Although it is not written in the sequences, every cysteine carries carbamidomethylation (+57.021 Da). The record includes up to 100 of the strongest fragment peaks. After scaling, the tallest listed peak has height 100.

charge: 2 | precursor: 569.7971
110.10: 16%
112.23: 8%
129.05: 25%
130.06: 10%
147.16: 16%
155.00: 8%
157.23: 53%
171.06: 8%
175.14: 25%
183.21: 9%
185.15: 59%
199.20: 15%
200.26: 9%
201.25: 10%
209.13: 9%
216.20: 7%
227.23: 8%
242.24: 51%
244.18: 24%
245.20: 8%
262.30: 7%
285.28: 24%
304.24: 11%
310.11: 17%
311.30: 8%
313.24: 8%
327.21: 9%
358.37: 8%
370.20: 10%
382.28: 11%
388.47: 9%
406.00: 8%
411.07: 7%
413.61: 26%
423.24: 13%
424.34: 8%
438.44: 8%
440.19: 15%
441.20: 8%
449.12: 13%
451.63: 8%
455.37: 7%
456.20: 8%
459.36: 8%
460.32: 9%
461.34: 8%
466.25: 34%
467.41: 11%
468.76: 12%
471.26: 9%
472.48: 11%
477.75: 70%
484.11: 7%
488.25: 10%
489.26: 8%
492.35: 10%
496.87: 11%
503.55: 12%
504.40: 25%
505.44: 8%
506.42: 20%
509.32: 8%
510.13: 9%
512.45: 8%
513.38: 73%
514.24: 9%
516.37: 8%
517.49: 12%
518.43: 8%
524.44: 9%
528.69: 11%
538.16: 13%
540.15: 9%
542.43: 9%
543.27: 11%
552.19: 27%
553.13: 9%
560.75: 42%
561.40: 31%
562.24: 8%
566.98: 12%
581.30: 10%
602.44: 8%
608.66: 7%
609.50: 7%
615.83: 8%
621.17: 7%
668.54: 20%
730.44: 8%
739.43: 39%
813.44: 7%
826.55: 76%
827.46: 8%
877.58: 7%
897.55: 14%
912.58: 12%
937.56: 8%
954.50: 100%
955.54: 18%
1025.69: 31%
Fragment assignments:
175.14 y1 +R
466.25 y3 +KY
581.30 y4 +D
739.43 y6 +AS
370.20 y6²⁺
826.55 y7 +S
897.55 y8 +A
954.50 y9 +G
477.75 y9²⁺
1025.69 y10 +A
513.38 y10²⁺
185.15 b2 +LA
242.24 b3 +G
313.24 b4 +A
471.26 b6 +SA
937.56 y9-NH3
382.28 b5-H2O
157.23 a2
285.28 a4
560.75 precursor-H2O²⁺
467.41 y3 M+1
827.46 y7 M+1
955.54 y9 M+1
Interpretation: LAGASASDKYR, probability 0.99
Modifications: none | Formula: C48H79N15O17 | Monoisotopic mass: 1137.5778 Da | Precursor mass error: +1.6 ppm | Backbone bonds with an ion: 9 of 10 | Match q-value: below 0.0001 | Precursor neutral mass: 1137.580 Da | Order taken from the database: K9-Y10

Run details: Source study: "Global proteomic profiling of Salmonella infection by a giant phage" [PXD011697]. Sample origin: Salmonella phage SPN3US. Sample conditions: material: cells; medium: M9CA medium with glucose. Proteins were cut into peptides with trypsin. The spectra were recorded on Orbitrap Fusion Lumos. Fragment m/z values are accurate only to about 0.5.